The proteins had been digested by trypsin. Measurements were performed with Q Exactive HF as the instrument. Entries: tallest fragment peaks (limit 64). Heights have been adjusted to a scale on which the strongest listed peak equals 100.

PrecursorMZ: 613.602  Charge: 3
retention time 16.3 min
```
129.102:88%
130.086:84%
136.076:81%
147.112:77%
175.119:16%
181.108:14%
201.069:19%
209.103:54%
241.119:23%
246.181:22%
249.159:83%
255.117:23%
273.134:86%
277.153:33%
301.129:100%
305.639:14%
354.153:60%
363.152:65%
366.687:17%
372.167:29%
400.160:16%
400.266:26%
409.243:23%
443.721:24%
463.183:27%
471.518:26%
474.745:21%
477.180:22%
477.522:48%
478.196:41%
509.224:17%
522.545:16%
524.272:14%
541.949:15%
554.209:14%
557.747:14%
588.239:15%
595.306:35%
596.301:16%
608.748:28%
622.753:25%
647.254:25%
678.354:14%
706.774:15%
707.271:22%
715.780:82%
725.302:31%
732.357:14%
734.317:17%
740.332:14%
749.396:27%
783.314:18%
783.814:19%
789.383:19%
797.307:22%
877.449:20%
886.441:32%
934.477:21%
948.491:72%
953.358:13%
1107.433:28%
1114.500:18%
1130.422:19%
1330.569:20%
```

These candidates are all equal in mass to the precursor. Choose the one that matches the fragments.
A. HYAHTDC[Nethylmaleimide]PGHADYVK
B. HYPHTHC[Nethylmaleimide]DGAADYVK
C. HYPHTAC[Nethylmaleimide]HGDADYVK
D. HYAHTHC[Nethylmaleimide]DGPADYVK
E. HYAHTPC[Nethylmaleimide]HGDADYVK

HYAHTDC[Nethylmaleimide]PGHADYVK, option A. Ion matches (b and y): 28 for A, 9 for B, 9 for C, 16 for D and 15 for E.

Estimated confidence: high, 99%
Interpreted peaks: y1 at 147.11, y2 at 246.18, y3 at 409.24, y4 at 524.27, y5 at 595.31, y6 at 732.36, y6++ at 366.69, y7 at 789.38, y8 at 886.44, y8++ at 443.72, y9 at 1114.50, y9++ at 557.75, y11 at 1330.57, y12++ at 734.32, b2 at 301.13, b3 at 372.17, b4 at 509.22, b4++ at 255.12, b5++ at 305.64, b6 at 725.30, b6++ at 363.15, b7 at 953.36, b7++ at 477.18, b9 at 1107.43, b9++ at 554.21, b10++ at 622.75, b12++ at 715.78, b13++ at 797.31, y1-H2O at 129.10, y1-NH3 at 130.09, b3-H2O at 354.15, b12-H2O++ at 706.77, a2 at 273.13, internal AH-CO at 181.11, internal AH at 209.10, Y immonium at 136.08, b12-H2O++ iso1 at 707.27